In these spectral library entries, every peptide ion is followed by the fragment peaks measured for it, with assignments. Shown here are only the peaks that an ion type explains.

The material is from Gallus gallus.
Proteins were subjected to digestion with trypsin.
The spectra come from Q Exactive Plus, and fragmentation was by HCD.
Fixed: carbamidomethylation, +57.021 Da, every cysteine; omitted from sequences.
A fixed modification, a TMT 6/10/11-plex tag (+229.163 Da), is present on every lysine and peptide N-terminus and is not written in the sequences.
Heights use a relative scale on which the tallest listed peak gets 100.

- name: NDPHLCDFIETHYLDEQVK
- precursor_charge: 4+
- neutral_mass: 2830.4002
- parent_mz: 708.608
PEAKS
* 110.071 -> 52 = immonium H
* 136.075 -> 6 = immonium Y
* 207.123 -> 5 = internal-PH-CO
* 211.118 -> 2 = internal-TH-CO
* 223.154 -> 2 = internal-HL-CO
* 230.170 -> 8 = cleaved tag
* 235.118 -> 25 = internal-PH
* 239.113 -> 3 = internal-TH
* 251.149 -> 2 = internal-HL
* 273.133 -> 2 = internal-HY-CO
* 276.064 -> 2 = internal-CD
* 301.129 -> 2 = internal-HY
* 344.212 -> 7 = b1
* 347.178 -> 8 = b4^2
* 348.203 -> 2 = internal-PHL
* 376.274 -> 19 = y1
* 389.147 -> 3 = internal-LCD
* 402.178 -> 2 = internal-THY
* 403.720 -> 1 = b5^2
* 423.132 -> 2 = internal-CDF
* 459.238 -> 100 = b2
* 475.342 -> 10 = y2
* 483.735 -> 1 = b6^2
* 536.214 -> 2 = internal-LCDF
* 541.248 -> 6 = b7^2
* 556.293 -> 6 = b3
* 586.377 -> 2 = y3-NH3
* 603.399 -> 8 = y3
* 614.781 -> 7 = b8^2
* 623.257 -> 3 = internal-PHLCD
* 630.841 -> 2 = y8^2
* 671.320 -> 2 = b9^2
* 693.349 -> 4 = b4
* 714.436 -> 3 = y4-H2O
* 732.443 -> 10 = y4
* 735.844 -> 6 = b10^2
* 770.328 -> 3 = internal-PHLCDF
* 777.356 -> 3 = b11-H2O^2
* 786.364 -> 3 = b11^2
* 806.429 -> 2 = b5
* 847.469 -> 14 = y5
* 960.553 -> 14 = y6
* 1013.481 -> 3 = y14^2
* 1070.030 -> 2 = y15^2
* 1123.615 -> 7 = y7
* 1260.670 -> 2 = y8
END
Est. probability: 99%

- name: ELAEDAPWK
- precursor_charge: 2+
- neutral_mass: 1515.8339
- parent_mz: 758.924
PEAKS
* 230.170 -> 69 = cleaved tag
* 331.217 -> 18 = a1
* 359.212 -> 54 = b1
* 376.274 -> 41 = y1
* 444.302 -> 9 = a2
* 472.296 -> 27 = b2
* 515.342 -> 3 = a3
* 543.333 -> 21 = b3
* 562.354 -> 8 = y2
* 644.380 -> 7 = a4
* 659.406 -> 71 = y3
* 672.376 -> 16 = b4
* 730.443 -> 77 = y4
* 749.921 -> 12 = p-H2O^2
* 769.386 -> 3 = b5-H2O
* 787.401 -> 100 = b5
* 830.441 -> 5 = a6
* 845.476 -> 14 = y5
* 858.440 -> 42 = b6
* 955.494 -> 4 = b7
* 974.515 -> 14 = y6
* 1045.552 -> 15 = y7
* 1113.574 -> 3 = a8
* 1141.562 -> 3 = b8
* 1158.637 -> 17 = y8
END
Est. probability: 99%

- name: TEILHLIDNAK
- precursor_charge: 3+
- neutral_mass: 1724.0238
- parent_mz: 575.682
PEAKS
* 110.071 -> 100 = immonium H
* 223.154 -> 4 = internal-LH-CO
* 230.169 -> 13 = cleaved tag
* 251.148 -> 4 = internal-LH
* 364.233 -> 3 = internal-ILH
* 376.274 -> 14 = y1
* 412.246 -> 44 = b5^2
* 447.312 -> 10 = y2
* 460.258 -> 14 = b2
* 468.790 -> 6 = b6^2
* 525.330 -> 1 = b7^2
* 544.329 -> 2 = y3-NH3
* 545.344 -> 4 = a3
* 561.353 -> 19 = y3
* 573.343 -> 29 = b3
* 582.839 -> 3 = b8^2
* 639.866 -> 1 = b9^2
* 658.431 -> 4 = a4
* 659.350 -> 3 = y4-NH3
* 675.376 -> 3 = b10^2
* 676.380 -> 28 = y4
* 686.427 -> 78 = b4
* 772.439 -> 1 = y5-NH3
* 789.463 -> 23 = y5
* 795.485 -> 3 = a5
* 823.478 -> 8 = b5
* 902.547 -> 7 = y6
END
Est. probability: 99%